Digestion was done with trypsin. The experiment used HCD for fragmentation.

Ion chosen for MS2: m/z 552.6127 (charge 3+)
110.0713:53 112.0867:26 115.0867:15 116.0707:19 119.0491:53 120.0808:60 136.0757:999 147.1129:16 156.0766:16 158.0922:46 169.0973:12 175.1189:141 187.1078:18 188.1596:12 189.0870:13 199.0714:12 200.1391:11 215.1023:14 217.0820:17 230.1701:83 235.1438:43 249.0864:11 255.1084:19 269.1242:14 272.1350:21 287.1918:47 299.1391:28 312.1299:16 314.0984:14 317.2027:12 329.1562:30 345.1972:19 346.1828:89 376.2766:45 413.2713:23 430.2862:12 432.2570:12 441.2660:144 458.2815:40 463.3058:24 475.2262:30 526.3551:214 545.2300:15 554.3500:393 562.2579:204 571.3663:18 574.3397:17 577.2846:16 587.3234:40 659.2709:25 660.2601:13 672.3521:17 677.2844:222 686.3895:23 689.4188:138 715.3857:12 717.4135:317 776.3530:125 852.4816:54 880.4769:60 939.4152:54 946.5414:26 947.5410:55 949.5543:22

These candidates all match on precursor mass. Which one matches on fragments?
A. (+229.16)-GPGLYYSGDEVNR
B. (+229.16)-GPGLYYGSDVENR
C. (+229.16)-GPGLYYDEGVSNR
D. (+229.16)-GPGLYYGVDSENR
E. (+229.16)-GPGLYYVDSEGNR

E

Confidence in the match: near certain, 99%
Fragment assignments:
* 175.12 = y1
* 346.18 = y3
* 475.23 = y4
* 562.26 = y5
* 677.28 = y6
* 776.35 = y7
* 939.42 = y8
* 287.19 = b1
* 441.27 = b3
* 554.35 = b4
* 717.41 = b5
* 880.48 = b6
* 158.09 = y1-NH3
* 272.14 = y2-NH3
* 329.16 = y3-NH3
* 545.23 = y5-NH3
* 659.27 = y6-H2O
* 660.26 = y6-NH3
* 413.27 = a3
* 526.36 = a4
* 689.42 = a5
* 852.48 = a6
* 187.11 = internal-VD-CO
* 189.09 = internal-SE-CO
* 199.07 = internal-SE-H2O
* 215.10 = internal-VD
* 217.08 = internal-SE
* 112.09 = imm. R-NH3
* 136.08 = imm. Y
* 230.17 = intact tag